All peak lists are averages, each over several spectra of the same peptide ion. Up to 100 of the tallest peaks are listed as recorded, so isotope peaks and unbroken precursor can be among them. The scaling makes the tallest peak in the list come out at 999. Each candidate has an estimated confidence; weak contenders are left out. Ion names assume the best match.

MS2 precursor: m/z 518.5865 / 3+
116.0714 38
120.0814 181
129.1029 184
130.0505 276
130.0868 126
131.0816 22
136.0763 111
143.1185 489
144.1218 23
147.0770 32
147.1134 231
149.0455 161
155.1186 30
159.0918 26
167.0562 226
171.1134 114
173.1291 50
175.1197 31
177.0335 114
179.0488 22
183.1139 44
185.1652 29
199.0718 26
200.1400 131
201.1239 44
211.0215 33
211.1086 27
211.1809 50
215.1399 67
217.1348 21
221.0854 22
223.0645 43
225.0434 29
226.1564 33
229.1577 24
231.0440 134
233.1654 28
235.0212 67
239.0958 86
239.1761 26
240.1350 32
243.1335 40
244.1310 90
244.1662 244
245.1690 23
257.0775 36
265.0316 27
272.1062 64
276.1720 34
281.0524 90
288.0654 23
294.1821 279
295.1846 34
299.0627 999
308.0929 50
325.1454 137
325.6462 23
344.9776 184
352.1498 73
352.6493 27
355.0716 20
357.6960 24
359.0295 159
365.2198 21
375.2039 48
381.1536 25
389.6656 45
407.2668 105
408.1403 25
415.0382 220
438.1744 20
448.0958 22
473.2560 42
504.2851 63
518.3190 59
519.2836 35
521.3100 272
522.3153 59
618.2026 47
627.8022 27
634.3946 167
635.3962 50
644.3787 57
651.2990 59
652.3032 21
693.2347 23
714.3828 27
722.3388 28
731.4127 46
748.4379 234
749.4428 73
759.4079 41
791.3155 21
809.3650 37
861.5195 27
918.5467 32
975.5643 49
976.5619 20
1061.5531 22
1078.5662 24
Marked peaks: y1 147.1134, y2 294.1821, y3 407.2668, y4 521.3100, y5 634.3946, y6 748.4379, y7 861.5195, y8 918.5467, y9 975.5643, b2 171.1134, b5 693.2347, y1-18 129.1029, y1-17 130.0868, y2-18 276.1720, y4-17 504.2851, y6-17 731.4127, b4-18 618.2026, a2 143.1185, int. NLF 375.2039, imm. F 120.0814, a2 isotope 144.1218, y2 isotope 295.1846, y4 isotope 522.3153, y5 isotope 635.3962, y6 isotope 749.4428, y9 isotope 976.5619
Proposed sequence: GLC(gsh)GGLNINLFK
Match probability: 99%
Mods: glutathionylation on C3
Formula: C66H108N18O21S2
Theoretical neutral mass: 1552.7378 Da
Share of listed intensity explained: 36%

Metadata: Sample: Escherichia coli. Note that fragmentation was by HCD.